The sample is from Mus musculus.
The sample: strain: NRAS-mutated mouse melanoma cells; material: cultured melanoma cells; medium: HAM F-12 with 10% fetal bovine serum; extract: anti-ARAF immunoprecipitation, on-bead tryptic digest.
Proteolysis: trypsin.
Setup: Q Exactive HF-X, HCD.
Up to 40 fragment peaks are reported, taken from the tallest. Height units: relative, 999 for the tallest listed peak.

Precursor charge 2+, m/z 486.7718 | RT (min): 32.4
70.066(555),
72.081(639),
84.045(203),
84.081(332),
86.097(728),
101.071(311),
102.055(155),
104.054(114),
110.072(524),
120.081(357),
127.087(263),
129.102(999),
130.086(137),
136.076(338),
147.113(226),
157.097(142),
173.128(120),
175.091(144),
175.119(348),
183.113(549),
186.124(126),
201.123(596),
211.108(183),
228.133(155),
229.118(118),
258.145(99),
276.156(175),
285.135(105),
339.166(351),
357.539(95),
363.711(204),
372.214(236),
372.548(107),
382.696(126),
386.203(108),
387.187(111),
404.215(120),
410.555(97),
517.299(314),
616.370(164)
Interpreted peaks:
129.10	y1-H2O
86.10	imm(L/I)
72.08	imm(V)
201.12	a2
339.17	b3-H2O
84.08	imm(K-NH3)
517.30	y4
101.07	imm(Q)
147.11	y1
363.71	y6-H2O++
84.05	imm(E-H2O)
211.11	b2-H2O
276.16	y2
616.37	y5
102.06	a1
228.13	VQ internal
130.09	y1-NH3
404.22	y3
229.12	b2
387.19	y3-NH3
386.20	y3-H2O
258.15	y2-H2O
Sequence: EVQVLQEK, 0.99
Mods: none
Chemical formula: C42H73N11O15
Error: +0.3 ppm
Share of listed intensity explained: 60%
Cleavages seen: 6 of 7
Protein: Serine/threonine-protein kinase MRCK gamma (Cdc42bpg, Q80UW5)
Position in protein: 452-459
Precursor neutral mass: 971.529 Da